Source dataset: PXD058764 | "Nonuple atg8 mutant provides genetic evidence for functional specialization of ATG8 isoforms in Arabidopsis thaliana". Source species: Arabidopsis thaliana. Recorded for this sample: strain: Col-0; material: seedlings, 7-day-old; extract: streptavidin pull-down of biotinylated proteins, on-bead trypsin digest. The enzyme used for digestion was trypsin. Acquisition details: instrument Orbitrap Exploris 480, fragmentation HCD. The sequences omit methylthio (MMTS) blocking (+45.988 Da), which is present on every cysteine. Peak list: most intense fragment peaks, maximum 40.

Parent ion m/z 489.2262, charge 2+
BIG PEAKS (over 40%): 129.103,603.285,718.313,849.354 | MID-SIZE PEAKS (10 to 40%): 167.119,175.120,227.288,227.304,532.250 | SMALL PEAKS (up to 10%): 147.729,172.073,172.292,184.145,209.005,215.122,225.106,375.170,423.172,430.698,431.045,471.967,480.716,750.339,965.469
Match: KMDAGGNER 99%
Mods: none | Error: -1.8 ppm | Intensity explained: 61% | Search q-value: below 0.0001 | Order not fixed by the main ion series: G5-E8
Interpreted peaks: 175.120 -> y1 | 532.250 -> y5 | 603.285 -> y6 | 718.313 -> y7 | 849.354 -> y8 | 375.170 -> b3 | 480.716 -> precursor-NH3^2+ | 172.073 -> internal GN